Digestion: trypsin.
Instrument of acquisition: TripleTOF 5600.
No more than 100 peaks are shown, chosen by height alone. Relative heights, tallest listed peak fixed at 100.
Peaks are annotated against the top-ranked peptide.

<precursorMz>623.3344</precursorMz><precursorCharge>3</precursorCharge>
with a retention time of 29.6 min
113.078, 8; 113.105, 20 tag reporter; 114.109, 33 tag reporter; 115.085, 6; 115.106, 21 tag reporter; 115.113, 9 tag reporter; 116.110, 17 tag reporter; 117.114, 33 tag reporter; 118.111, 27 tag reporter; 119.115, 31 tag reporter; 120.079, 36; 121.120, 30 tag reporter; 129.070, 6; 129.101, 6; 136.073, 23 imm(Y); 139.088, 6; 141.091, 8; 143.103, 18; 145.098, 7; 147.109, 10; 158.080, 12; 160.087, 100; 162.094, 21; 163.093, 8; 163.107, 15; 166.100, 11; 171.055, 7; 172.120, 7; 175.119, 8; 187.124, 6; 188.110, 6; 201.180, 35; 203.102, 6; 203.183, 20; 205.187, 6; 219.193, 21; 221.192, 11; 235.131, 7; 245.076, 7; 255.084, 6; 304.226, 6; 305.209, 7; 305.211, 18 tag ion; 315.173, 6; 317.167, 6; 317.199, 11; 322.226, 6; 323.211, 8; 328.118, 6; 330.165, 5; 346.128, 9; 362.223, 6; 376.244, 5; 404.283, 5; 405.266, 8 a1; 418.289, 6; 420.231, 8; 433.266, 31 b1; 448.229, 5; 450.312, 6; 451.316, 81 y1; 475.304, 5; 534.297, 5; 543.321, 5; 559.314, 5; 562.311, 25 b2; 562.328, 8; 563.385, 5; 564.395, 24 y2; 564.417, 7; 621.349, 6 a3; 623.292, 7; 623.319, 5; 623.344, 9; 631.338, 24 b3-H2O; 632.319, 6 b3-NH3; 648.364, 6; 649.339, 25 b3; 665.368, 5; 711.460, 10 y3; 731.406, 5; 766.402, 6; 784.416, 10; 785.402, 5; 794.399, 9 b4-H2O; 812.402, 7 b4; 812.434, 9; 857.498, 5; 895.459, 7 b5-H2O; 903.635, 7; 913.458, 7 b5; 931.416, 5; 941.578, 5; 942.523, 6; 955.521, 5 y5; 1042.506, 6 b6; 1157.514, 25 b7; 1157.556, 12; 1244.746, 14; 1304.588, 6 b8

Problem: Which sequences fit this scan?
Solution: {"[iTRAQ8plex]-QESYTEDFIK[iTRAQ8plex]": "99%"}

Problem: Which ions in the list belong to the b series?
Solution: b1, b2, b3, b4, b5, b6, b7 and b8.

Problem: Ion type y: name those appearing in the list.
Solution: y1, y2, y3 and y5.

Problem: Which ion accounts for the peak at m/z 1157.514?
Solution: m/z 1157.514 is labelled b7, which refers to the first 7 residues (QESYTED), charge 1+.

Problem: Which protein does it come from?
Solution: Small ribosomal subunit protein uS9m (Mrps9, Q9D7N3), residues 66 to 75.